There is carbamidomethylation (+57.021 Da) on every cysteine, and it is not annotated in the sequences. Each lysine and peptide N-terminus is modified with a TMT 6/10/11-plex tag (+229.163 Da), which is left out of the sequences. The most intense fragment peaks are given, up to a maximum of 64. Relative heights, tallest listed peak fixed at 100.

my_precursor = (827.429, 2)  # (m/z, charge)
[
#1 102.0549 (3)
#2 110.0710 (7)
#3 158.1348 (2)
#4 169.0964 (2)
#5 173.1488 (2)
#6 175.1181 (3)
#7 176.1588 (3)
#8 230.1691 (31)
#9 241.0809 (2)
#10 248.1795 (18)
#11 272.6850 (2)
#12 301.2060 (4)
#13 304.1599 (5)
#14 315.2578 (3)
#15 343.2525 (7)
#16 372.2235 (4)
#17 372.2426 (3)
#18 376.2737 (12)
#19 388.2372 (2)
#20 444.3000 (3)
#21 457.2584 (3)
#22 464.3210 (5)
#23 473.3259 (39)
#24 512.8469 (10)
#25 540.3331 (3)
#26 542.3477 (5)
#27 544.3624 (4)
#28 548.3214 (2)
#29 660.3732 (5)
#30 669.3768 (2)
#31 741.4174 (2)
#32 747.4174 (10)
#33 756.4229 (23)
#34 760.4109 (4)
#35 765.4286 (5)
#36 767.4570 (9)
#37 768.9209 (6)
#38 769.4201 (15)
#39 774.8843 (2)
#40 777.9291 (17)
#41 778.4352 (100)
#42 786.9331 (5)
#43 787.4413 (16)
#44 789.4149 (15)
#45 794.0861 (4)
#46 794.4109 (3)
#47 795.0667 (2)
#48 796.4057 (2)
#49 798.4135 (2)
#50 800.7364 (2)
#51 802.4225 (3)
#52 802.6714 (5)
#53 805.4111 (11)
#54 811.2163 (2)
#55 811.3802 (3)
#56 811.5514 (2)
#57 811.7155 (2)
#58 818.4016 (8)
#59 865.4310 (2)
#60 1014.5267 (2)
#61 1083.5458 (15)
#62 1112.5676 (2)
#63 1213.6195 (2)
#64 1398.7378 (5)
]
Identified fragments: 778.4352 p-H3PO4++ | 473.3259 y2+ | 230.1691 intact tag | 1083.5458 b8-H3PO4+ | 789.4149 b5+ | 376.2737 y1+ | 767.4570 y5-H3PO4+ | 343.2525 b1+ | 660.3732 b4+ | 542.3477 y3-H3PO4+ | 102.0549 imm(E) | 444.3000 b2+ | 315.2578 a1+ | 1213.6195 y9-H3PO4+ | 1014.5267 b7+ | 865.4310 y5+ | 1112.5676 y8-H3PO4+
ID: LTSEEPQS(ph)PK, 0.99
Calculated monoisotopic mass: 1652.8428 Da; Bond coverage: 7 of 9; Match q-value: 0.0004; Protein: ADP-ribosylation factor GTPase-activating protein 2 (arfgap2, A0A8M2B5S0); Taxon: Danio rerio

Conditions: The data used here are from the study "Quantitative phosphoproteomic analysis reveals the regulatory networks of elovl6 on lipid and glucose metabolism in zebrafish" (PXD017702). Species sampled: Danio rerio. Sample details: material: liver; extract: IMAC phosphopeptide enrichment; tmt mix: wild type and elovl6 knockout livers. The digest was prepared with trypsin. Acquisition details: instrument Q Exactive Plus, fragmentation HCD.